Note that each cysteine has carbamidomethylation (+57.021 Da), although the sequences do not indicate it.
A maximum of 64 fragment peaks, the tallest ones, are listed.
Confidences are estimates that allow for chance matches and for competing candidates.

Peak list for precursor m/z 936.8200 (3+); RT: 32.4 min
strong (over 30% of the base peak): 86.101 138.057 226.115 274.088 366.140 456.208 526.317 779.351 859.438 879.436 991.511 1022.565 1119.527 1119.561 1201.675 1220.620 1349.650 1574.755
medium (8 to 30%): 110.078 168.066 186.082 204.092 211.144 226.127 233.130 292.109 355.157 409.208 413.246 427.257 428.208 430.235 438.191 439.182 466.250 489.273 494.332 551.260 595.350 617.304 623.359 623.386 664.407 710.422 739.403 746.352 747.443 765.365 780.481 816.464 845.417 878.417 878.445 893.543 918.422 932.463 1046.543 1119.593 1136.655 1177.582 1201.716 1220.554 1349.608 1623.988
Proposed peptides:
  LAQSPLVALEIVPQETPYLEWQGAR, 90%
Modified residues: none; Monoisotopic mass: 2807.4858 Da; Explained intensity: 20%; Cleavages seen: 8 of 24; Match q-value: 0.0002
Matched peaks: y5 617.30 | y6 746.35 | y7 859.44 | b9 893.54 | y9 1119.56 | y10 1220.62 | y11 1349.65 | y13 1574.76

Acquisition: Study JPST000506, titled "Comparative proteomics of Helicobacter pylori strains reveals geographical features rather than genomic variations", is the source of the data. Digestion enzyme: trypsin.